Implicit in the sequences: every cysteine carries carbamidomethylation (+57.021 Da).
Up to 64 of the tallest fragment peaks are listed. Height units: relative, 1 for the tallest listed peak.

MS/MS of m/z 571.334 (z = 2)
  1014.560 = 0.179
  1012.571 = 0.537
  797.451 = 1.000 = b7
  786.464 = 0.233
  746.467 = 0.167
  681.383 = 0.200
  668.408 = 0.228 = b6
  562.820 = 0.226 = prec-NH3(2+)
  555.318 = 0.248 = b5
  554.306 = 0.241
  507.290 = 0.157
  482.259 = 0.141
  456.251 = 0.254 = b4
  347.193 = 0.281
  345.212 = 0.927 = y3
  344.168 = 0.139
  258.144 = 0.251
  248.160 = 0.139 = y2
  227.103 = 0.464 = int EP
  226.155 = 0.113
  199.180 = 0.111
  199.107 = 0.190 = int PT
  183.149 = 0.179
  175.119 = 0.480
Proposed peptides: {"RIDAVLEPTK": "98%"}
Mods: none
Calculated monoisotopic mass: 1140.6503 Da
Share of listed intensity explained: 52%
From protein: site-specific DNA-methyltransferase (adenine-specific) (PA2735, Q9I0A7)
Position in protein: 47-56
Protein's organism: Pseudomonas aeruginosa

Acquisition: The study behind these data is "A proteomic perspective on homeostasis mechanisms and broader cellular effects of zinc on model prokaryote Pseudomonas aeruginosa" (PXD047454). Taxon: Pseudomonas aeruginosa PAO1. Conditions of this sample: material: cells; medium: M9 minimal medium; time: 16 h (mid-log phase). Protein cleavage by trypsin. Analysis was carried out on Q Exactive.